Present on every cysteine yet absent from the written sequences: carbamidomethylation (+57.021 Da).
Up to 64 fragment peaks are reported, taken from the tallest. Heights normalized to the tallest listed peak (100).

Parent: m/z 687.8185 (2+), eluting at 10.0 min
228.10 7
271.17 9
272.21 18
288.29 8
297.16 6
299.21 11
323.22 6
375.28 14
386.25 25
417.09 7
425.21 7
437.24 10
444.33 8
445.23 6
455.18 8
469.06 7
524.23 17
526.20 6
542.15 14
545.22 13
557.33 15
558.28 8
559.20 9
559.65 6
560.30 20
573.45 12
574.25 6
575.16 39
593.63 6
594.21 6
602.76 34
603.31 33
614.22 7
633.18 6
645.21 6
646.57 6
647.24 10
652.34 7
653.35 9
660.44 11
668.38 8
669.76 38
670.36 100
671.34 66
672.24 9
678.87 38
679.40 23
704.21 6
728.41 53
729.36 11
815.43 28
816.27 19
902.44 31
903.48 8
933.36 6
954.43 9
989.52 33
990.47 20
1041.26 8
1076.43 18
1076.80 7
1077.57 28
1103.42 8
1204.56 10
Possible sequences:
#1 AVGASSSSGGGGGGGGPR	secure, 99%
Mods: none
Intensity explained: 54%
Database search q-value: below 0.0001
Observed mass: 1373.622 Da
Order taken from the database: P17-R18
Fragment ions: y(9) at 671.34, y(10) at 728.41, precursor-18(2+) at 678.87, y(16)(2+) at 602.76, y(13) at 989.52, y(12) at 902.44, y(11) at 815.43, b(5) or y(4) at 386.25, b(7) at 560.30, y(13) 13C at 990.47, y(11) 13C at 816.27, y(14) at 1076.43, y(2) at 272.21, y(7) at 557.33, b(7)-18 at 542.15, b(4) at 299.21, y(10) 13C at 729.36, y(16) at 1204.56, b(8) at 647.24, y(9) 13C at 672.24, a(4) at 271.17, y(9)-18 at 653.35, y(12) 13C at 903.48, b(16) at 1103.42, b(6)-18 at 455.18, y(7) 13C at 558.28, y(17)(2+) at 652.34, b(3) at 228.10, y(8) at 614.22, y(5)-18 at 425.21, b(9) at 704.21

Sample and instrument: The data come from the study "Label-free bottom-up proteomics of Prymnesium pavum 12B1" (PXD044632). The biological material was derived from Prymnesium parvum. The digestion used trypsin. Measured on Orbitrap Fusion (CID). Expect fragment mass errors of up to 0.5 m/z.